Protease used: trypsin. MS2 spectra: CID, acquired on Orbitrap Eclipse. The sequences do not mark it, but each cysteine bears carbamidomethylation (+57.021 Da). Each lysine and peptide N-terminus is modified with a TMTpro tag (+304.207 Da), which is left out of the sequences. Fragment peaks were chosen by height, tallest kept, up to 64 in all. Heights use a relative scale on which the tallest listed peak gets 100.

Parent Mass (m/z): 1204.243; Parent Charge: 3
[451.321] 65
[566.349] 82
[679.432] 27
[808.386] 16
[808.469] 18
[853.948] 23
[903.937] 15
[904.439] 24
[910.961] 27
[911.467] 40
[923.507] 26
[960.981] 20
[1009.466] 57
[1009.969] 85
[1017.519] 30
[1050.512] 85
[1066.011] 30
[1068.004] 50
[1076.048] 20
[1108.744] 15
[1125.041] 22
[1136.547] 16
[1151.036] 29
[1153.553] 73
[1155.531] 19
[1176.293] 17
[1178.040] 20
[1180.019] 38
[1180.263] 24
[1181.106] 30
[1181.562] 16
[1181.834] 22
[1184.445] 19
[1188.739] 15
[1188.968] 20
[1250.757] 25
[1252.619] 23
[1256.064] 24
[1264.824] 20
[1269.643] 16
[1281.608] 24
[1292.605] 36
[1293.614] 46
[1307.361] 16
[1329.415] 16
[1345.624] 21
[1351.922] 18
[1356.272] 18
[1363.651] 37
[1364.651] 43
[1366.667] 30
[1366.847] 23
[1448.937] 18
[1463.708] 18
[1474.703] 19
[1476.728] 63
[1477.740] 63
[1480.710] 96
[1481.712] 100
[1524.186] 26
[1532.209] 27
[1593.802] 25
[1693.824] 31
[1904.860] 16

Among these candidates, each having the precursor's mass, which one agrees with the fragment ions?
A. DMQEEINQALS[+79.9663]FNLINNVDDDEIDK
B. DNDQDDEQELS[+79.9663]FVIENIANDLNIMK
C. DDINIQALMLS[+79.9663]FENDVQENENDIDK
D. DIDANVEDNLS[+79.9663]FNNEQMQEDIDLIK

Option: A; peptide: DMQEEINQALS[+79.9663]FNLINNVDDDEIDK. Ion types: b and y; matched: 19 for A, 2 for B, 3 for C and 1 for D.

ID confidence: 0.99
Marked peaks:
- y1, 451.321
- y2, 566.349
- y3, 679.432
- y4, 808.469
- y5, 923.507
- y7, 1153.553
- y8, 1252.619
- y9, 1366.667
- y10, 1480.710
- y11, 1593.802
- y12^2, 853.948
- y13^2, 910.961
- y15^2, 1068.004
- b4, 808.386
- b6, 1050.512
- b8, 1292.605
- b9, 1363.651
- b10, 1476.728
- b13, 1904.860
- y7-17, 1136.547
- y10-17, 1463.708
- y17-18^2, 1151.036
- y23-98^2, 1481.712
- b9-18, 1345.624
- y13^2 M+1, 911.467
- b8 M+1, 1293.614
- b9 M+1, 1364.651
- b10 M+1, 1477.740